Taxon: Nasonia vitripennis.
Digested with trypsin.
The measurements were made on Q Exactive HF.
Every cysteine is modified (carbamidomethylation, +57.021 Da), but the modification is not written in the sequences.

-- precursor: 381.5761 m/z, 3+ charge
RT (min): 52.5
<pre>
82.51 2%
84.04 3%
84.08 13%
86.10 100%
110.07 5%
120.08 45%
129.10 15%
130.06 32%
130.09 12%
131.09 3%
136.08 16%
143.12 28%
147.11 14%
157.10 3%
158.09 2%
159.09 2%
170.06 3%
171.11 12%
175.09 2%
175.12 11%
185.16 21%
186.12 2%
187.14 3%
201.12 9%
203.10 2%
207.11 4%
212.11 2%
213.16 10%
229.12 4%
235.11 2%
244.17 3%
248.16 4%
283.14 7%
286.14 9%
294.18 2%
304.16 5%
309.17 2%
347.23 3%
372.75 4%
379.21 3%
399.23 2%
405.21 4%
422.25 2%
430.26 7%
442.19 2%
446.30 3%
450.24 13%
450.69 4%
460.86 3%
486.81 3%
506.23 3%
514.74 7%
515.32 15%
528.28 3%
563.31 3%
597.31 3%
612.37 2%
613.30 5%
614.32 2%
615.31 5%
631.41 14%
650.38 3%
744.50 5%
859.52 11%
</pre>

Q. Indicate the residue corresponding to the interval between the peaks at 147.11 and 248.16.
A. The separation is 101.05, consistent with threonine (T) at residue mass 101.05.

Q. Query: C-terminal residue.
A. K, that is, lysine.

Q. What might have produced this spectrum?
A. LGIDIGKVVTK
ID confidence: firm

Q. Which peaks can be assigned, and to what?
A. 84.08 -> Imm-K-NH3, 86.10 -> Imm-L/I, 129.10 -> y1-H2O, 130.09 -> y1-NH3, 143.12 -> a2, 147.11 -> y1, 171.11 -> b2, 186.12 -> internal-GK, 201.12 -> internal-VT, 229.12 -> internal-ID, 248.16 -> y2, 286.14 -> internal-GID, 347.23 -> y3, 372.75 -> y7^2, 399.23 -> b4, 430.26 -> y8^2, 446.30 -> y4, 486.81 -> y9^2, 515.32 -> y10^2, 631.41 -> y6, 744.50 -> y7, 859.52 -> y8

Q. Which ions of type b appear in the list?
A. b2 and b4.

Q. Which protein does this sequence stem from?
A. ribose-phosphate diphosphokinase (A0A7M7IR62), residues 81 to 91 (other genes whose proteins hold it: 5).

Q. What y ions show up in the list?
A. y1, y2, y3, y4, y6, y7, y8, y9 and y10.